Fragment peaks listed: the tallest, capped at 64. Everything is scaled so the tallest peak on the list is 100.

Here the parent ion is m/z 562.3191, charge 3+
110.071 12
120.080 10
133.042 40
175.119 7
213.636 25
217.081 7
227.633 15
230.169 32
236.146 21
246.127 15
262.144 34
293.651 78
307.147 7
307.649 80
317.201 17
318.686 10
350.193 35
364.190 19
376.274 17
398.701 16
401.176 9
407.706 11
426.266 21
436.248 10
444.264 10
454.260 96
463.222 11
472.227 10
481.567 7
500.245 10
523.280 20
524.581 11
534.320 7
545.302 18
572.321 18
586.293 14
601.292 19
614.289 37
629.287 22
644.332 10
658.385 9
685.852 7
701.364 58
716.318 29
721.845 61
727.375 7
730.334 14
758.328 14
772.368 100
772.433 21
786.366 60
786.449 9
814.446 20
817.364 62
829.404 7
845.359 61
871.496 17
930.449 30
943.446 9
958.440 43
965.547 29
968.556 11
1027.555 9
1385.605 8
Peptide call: [TMT6plex]-VDQEIVNIIQER
Certainty: 90%
Chemical formula: C70[13C]4H126N19[15N]O24
Calculated mass: 1683.9358 Da
Backbone bonds with an ion: 8 of 11
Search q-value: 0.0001
Protein: NADH dehydrogenase [ubiquinone] 1 beta subcomplex subunit 10 (NDUFB10, A0ABI7WCT0)
Position in protein: 92-103
Protein's organism: Felis catus
Measured neutral mass: 1683.935 Da
Residues the ladder does not order: V1-D2, I9-E11
Fragment annotation:
110.071 12 n/a
120.080 10 n/a
133.042 40 n/a
175.119 7 y1
213.636 25 n/a
217.081 7 n/a
227.633 15 n/a
230.169 32 cleaved tag
236.146 21 n/a
246.127 15 n/a
262.144 34 n/a
293.651 78 n/a
307.147 7 n/a
307.649 80 n/a
317.201 17 n/a
318.686 10 n/a
350.193 35 n/a
364.190 19 n/a
376.274 17 n/a
398.701 16 n/a
401.176 9 n/a
407.706 11 n/a
426.266 21 n/a
436.248 10 y7^2
444.264 10 b2
454.260 96 n/a
463.222 11 n/a
472.227 10 n/a
481.567 7 n/a
500.245 10 n/a
523.280 20 n/a
524.581 11 n/a
534.320 7 n/a
545.302 18 y4
572.321 18 b3
586.293 14 n/a
601.292 19 n/a
614.289 37 n/a
629.287 22 n/a
644.332 10 n/a
658.385 9 y5
685.852 7 n/a
701.364 58 b4
716.318 29 n/a
721.845 61 n/a
727.375 7 n/a
730.334 14 n/a
758.328 14 n/a
772.368 100 n/a
772.433 21 y6
786.366 60 n/a
786.449 9 a5
814.446 20 b5
817.364 62 n/a
829.404 7 n/a
845.359 61 n/a
871.496 17 y7
930.449 30 n/a
943.446 9 n/a
958.440 43 n/a
965.547 29 n/a
968.556 11 n/a
1027.555 9 b7
1385.605 8 n/a

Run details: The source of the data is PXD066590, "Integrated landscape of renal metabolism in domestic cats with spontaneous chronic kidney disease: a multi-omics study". The sample was taken from Felis catus. For digestion, trypsin was used. Spectra from Orbitrap Fusion Lumos.